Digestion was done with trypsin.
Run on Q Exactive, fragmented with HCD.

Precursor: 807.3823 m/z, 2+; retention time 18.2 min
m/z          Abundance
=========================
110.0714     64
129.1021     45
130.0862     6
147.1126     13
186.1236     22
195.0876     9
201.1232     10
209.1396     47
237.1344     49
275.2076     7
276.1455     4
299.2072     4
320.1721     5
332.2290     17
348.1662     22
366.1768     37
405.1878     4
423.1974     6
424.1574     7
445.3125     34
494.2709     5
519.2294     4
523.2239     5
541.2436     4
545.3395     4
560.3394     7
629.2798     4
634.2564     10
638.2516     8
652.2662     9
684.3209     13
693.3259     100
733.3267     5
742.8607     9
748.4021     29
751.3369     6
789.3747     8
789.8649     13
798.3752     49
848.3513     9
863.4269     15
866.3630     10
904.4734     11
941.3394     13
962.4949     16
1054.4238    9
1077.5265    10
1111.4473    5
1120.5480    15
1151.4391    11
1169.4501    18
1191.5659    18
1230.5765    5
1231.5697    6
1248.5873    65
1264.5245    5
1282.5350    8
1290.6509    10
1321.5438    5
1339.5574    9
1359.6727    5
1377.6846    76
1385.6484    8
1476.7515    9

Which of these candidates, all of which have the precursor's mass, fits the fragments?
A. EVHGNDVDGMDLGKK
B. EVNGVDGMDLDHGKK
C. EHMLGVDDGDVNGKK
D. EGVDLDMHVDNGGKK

EVHGNDVDGMDLGKK, choice A. Count the b and y ions that match: 23 for A, 8 for B, 7 for C and 7 for D.

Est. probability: 99%
Fragment ions: 693.3259 [y13^2]; 1248.5873 [y12]; 110.0714 [immonium H]; 798.3752 [prec-18^2]; 129.1021 [y1-18]; 366.1768 [b3]; 445.3125 [y4]; 748.4021 [y7]; 186.1236 [internal GK]; 348.1662 [b3-18]; 1169.4501 [b11]; 1191.5659 [y11]; 332.2290 [y3]; 962.4949 [y9]; 863.4269 [y8]; 147.1126 [y1]; 684.3209 [y13-18^2]; 1151.4391 [b11-18]; 866.3630 [b8]; 1077.5265 [y10]; 634.2564 [b6-18]; 201.1232 [a2]; 1054.4238 [b10]; 195.0876 [internal HG]; 652.2662 [b6]; 1339.5574 [b13]; 742.8607 [y14^2]; 848.3513 [b8-18]; 1282.5350 [b12]; 1385.6484 [y13]; 275.2076 [y2]; 424.1574 [internal HGND]; 560.3394 [y5]; 1231.5697 [y12-17]; 751.3369 [b7]; 130.0862 [y1-17]; 423.1974 [b4]; 733.3267 [b7-18]; 1264.5245 [b12-18]; 1230.5765 [y12-18]; 1321.5438 [b13-18]; 405.1878 [b4-18]; 299.2072 [internal LGK]; 519.2294 [b5-18]
Probably co-isolated: HVSGITDTEEERIK (2+, m/z 807.41): 237.1344 [b2]; 494.2709 [b5]; 545.3395 [y4]; 904.4734 [y7]; 1120.5480 [y9]; 1290.6509 [y11]; 1377.6846 [y12]; 1476.7515 [y13]